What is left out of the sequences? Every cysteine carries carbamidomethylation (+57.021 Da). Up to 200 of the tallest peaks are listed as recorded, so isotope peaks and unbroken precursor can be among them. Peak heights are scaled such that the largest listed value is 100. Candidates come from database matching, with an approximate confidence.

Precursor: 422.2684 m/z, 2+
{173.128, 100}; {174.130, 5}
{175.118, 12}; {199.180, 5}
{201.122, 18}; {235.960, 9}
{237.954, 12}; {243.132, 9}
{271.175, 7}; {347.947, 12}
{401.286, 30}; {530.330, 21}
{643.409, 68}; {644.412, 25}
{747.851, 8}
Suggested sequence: LSLEILR
Confidence: 98%
Could also be: nothing close
Mods: none; Chemical formula: C38H70N10O11; Theoretical neutral mass: 842.5226 Da; Error: -0.4 ppm; Cleavages seen: 4 of 6; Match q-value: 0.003; Measured neutral mass: 842.522 Da; Peptide ends: one end was not made by the enzyme; Residues whose order the peaks leave open: L1-S2
Peaks accounted for: [(175.118, "y1"), (401.286, "y3"), (530.330, "y4"), (643.409, "y5"), (201.122, "b2"), (271.175, "y2-NH3"), (173.128, "a2"), (243.132, "internal LE"), (174.130, "a2 iso1"), (644.412, "y5 iso1")]

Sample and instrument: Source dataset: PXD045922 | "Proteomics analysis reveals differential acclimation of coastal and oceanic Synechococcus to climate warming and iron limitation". Sample conditions: organism: Synechococcus sp; material: cells; medium: Aquil synthetic seawater. The peptides result from digestion with trypsin. The measurements were made on Q Exactive.